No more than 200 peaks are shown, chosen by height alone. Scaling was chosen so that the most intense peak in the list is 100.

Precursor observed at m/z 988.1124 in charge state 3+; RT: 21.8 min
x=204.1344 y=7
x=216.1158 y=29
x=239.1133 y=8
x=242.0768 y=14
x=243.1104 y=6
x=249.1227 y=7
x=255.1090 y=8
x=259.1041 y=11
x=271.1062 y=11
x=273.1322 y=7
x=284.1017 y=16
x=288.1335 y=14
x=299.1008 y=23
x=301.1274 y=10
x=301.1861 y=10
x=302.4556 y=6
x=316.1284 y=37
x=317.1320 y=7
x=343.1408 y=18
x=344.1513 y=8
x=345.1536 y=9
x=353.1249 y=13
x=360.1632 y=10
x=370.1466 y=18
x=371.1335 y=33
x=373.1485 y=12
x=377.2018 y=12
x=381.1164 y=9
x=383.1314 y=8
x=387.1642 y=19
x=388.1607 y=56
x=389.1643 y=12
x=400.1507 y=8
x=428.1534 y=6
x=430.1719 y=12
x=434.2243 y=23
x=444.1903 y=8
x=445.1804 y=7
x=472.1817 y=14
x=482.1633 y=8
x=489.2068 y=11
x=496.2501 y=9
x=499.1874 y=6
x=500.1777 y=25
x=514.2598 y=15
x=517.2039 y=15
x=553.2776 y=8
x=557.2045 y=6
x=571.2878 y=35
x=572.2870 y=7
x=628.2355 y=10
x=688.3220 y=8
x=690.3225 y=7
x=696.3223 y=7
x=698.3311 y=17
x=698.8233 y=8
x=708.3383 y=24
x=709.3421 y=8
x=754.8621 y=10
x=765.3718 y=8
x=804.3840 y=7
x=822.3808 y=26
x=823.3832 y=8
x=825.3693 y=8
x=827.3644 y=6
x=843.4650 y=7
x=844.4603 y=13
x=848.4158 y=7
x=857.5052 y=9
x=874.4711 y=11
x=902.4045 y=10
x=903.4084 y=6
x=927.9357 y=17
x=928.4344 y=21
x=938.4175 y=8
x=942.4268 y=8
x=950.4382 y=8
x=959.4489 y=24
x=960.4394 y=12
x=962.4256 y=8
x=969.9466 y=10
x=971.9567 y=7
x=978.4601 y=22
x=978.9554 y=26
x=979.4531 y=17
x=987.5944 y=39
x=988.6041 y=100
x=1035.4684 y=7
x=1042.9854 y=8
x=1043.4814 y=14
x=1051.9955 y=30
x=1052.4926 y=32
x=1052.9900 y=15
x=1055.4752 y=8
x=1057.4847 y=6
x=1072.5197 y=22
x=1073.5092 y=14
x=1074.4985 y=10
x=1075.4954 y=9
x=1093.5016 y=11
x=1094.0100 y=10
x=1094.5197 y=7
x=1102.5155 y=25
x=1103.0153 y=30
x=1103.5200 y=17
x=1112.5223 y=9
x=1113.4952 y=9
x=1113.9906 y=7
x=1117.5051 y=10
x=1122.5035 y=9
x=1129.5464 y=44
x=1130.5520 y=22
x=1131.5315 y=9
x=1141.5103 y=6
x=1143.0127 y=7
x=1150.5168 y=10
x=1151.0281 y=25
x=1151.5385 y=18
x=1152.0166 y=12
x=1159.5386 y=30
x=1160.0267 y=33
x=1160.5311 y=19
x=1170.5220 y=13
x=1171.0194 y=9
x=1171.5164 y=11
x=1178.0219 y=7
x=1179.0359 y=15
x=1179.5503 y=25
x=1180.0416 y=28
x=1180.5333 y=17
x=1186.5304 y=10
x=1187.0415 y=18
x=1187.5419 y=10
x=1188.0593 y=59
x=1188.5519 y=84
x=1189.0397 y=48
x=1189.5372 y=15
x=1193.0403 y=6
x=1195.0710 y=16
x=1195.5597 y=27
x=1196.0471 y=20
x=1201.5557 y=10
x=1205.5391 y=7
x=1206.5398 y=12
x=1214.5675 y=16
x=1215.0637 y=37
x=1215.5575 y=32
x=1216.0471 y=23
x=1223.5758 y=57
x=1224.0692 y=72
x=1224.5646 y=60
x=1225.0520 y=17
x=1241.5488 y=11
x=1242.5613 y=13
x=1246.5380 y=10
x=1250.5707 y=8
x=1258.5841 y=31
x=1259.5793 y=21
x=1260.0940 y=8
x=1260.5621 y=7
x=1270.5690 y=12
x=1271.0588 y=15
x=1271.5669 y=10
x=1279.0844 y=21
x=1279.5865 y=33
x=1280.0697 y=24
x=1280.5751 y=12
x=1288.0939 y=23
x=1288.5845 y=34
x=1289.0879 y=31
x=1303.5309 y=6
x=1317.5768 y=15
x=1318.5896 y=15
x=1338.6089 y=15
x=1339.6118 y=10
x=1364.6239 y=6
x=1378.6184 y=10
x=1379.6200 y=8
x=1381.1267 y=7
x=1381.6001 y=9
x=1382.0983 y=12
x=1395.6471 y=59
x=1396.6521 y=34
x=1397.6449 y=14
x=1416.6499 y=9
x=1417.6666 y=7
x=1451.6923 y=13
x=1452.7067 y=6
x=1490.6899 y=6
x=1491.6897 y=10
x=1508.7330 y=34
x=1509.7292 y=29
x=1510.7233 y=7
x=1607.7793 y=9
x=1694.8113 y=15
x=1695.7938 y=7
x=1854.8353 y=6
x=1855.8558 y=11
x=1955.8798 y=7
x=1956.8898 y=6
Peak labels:
377.2018: y3+ +TEK
514.2598: y4+ +H
708.3383: y5+ +H(+57.02)
822.3808: y6+ +N
959.4489: y7+ +H
1072.5197: y8+ +L
1129.5464: y9+ +G
1258.5841: y10+ +E
1395.6471: y11+ +H
698.3311: y11++
1508.7330: y12+ +L
754.8621: y12++
1607.7793: y13+ +V
1694.8113: y14+ +S
1854.8353: y15+ +C(+57.02)
927.9357: y15++
1955.8798: y16+ +T
978.4601: y16++
1051.9955: y17++ +F
1102.5155: y18++ +T
1159.5386: y19++ +N
1188.0593: y20++ +G
1223.5758: y21++ +A
1288.0939: y22++ +E
1381.1267: y23++ +W
388.1607: b3+ +SNW
517.2039: b4+ +E
496.2501: y4-H2O+
249.1227: y4-NH3++
690.3225: y5-H2O+
804.3840: y6-H2O+
942.4268: y7-NH3+
1112.5223: y9-NH3+
1241.5488: y10-NH3+
1378.6184: y11-NH3+
1491.6897: y12-NH3+
969.9466: y16-NH3++
1042.9854: y17-H2O++
1043.4814: y17-NH3++
1093.5016: y18-H2O++
1150.5168: y19-H2O++
1151.0281: y19-NH3++
1179.0359: y20-H2O++
1179.5503: y20-NH3++
1214.5675: y21-H2O++
1215.0637: y21-NH3++
1279.0844: y22-H2O++
370.1466: b3-H2O+
371.1335: b3-NH3+
499.1874: b4-H2O+
500.1777: b4-NH3+
628.2355: b6-NH3+
360.1632: a3+
489.2068: a4+
239.1133: int(HT)
243.1104: int(AGN)
273.1322: int(NW-CO)
288.1335: int(WE-CO)
301.1274: int(NW)
316.1284: int(WE)
387.1642: int(WEA)
430.1719: int(NWE)
317.1320: int(WE) 13C
389.1643: b3+ 13C
709.3421: y5+ 13C
823.3832: y6+ 13C
928.4344: y15++ 13C
978.9554: y16++ 13C
979.4531: y16++ 13C2
1052.4926: y17++ 13C
1052.9900: y17++ 13C2
1094.0100: y18-H2O++ 13C
1094.5197: y18-H2O++ 13C2
1103.0153: y18++ 13C
1103.5200: y18++ 13C2
1130.5520: y9+ 13C
1151.5385: y19-NH3++ 13C
1180.0416: y20-NH3++ 13C
1180.5333: y20-NH3++ 13C2
1188.5519: y20++ 13C
1215.5575: y21-NH3++ 13C
1224.0692: y21++ 13C
1224.5646: y21++ 13C2
1242.5613: y10-NH3+ 13C
1259.5793: y10+ 13C
1279.5865: y22-H2O++ 13C
1288.5845: y22++ 13C
1289.0879: y22++ 13C2
1379.6200: y11-NH3+ 13C
1396.6521: y11+ 13C
1397.6449: y11+ 13C2
1509.7292: y12+ 13C
1510.7233: y12+ 13C2
1956.8898: y16+ 13C
Rank 1: SNWEAGNTFTC(+57.02)SVLHEGLHNH(+57.02)HTEK
Confidence: low
Also possible: SNWEAGNTFTC(+57.02)SVLHEGLHNHHTE(+57.02)K, very low; SNWEAGNTFTC(+57.02)SVLHEGLHNHH(+57.02)TEK, very low
Same sequence; the site is what is uncertain.

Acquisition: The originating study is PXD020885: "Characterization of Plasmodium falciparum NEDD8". Sample from Saccharomyces cerevisiae. The protein sample was treated with trypsin for digestion. Acquisition details: instrument Q Exactive HF, fragmentation HCD.